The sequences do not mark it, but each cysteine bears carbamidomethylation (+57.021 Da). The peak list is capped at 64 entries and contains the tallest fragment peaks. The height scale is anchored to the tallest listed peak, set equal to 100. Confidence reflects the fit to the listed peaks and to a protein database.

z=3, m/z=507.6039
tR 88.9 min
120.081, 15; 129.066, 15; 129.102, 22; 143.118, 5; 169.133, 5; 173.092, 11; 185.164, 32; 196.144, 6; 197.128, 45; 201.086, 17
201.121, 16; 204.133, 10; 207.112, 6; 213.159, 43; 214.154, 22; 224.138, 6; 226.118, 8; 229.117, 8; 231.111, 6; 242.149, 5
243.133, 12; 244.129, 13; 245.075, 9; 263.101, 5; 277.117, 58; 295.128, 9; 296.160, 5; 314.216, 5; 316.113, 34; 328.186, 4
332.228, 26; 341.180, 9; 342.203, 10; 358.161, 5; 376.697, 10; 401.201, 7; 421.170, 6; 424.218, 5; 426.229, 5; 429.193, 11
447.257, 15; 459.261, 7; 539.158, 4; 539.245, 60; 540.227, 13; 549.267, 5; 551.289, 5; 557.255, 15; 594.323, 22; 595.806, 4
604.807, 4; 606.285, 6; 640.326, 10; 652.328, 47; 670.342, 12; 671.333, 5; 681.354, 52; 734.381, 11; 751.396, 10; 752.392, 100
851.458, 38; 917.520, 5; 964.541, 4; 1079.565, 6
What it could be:
1) QIAEDIVASFDKGK 99%
Modified residues: none; Chemical formula: C67H109N17O23; Theoretical neutral mass: 1519.7882 Da; Bond coverage: 11 of 13
Peak assignments:
120.081	Imm-F
129.102	y1-H2O
173.092	AE-CO internal
185.164	IV-CO internal
201.086	AE internal
201.121	DI-CO internal
204.133	y2
213.159	IV internal
214.154	a2
224.138	b2-H2O
229.117	DI internal
242.149	b2
244.129	DK internal
245.075	ED internal
263.101	FD internal
296.160	b3-NH3
314.216	y3-H2O
316.113	AED internal
328.186	DIV internal
332.228	y3
341.180	y6 2+
358.161	EDI internal
376.697	y7 2+
421.170	ASFD internal
424.218	b4-H2O
426.229	y8 2+
429.193	IAED internal
447.257	y4
539.245	b5-H2O
540.227	b5-NH3
557.255	b5
594.323	y5
595.806	y11-H2O 2+
604.807	y11 2+
640.326	y12 2+
652.328	b6-H2O
670.342	b6
681.354	y6
734.381	y7-H2O
751.396	b7-H2O
752.392	y7
851.458	y8
964.541	y9
1079.565	y10

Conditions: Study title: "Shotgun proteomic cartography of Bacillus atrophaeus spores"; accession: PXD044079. Derived from Bacillus atrophaeus ATCC 9372. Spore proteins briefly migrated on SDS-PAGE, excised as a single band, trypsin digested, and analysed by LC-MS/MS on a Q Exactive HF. Conditions of this sample: strain: ATCC 9372; material: spores; extract: SDS-PAGE single band, trypsin digest. Proteins were proteolysed with trypsin. The measurements were made on Q Exactive HF.